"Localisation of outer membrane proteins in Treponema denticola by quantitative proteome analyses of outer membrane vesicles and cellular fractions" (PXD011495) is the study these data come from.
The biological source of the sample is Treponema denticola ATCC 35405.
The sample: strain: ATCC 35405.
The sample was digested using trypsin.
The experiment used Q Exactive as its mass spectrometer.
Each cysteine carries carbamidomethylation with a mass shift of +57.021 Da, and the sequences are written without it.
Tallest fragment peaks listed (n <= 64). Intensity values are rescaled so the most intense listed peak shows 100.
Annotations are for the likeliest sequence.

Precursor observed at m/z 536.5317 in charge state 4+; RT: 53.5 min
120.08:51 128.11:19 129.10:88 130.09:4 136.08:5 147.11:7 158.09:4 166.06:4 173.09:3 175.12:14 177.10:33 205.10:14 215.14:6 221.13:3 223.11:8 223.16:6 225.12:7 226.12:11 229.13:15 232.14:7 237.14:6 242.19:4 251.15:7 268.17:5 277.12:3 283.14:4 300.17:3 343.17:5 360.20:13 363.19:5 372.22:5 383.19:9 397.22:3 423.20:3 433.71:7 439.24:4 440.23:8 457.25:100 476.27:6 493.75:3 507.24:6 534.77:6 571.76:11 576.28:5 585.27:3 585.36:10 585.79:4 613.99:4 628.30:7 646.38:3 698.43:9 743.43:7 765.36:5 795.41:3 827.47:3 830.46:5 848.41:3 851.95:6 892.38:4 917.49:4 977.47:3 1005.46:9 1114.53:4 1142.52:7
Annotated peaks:
* 175.12 = y1 +R
* 232.14 = y2 +G
* 360.20 = y3 +Q
* 457.25 = y4 +P
* 229.13 = y4²⁺
* 698.43 = y6 +LK
* 827.47 = y7 +E
* 795.41 = y13²⁺
* 851.95 = y14²⁺ +L
* 613.99 = y15³⁺ +H
* 205.10 = b2 +GF
* 534.77 = b9²⁺
* 158.09 = y1-NH3
* 343.17 = y3-NH3
* 439.24 = y4-H2O
* 440.23 = y4-NH3
* 576.28 = b10-H2O²⁺
* 177.10 = a2
* 223.16 = HL-CO internal
* 226.12 = PQ internal
* 237.14 = VH internal
* 242.19 = LK internal
* 251.15 = HL internal
* 277.12 = FE internal
* 283.14 = PQG internal
* 120.08 = imm(F)
What it could be: {"GFVHLNREDTFELKPQGR": "confident, 99%"}
Mods: none
Elemental formula: C95H147N29O28
Monoisotopic mass: 2142.0970 Da
Mass error: +0.3 ppm
Cleavages seen: 11 of 17
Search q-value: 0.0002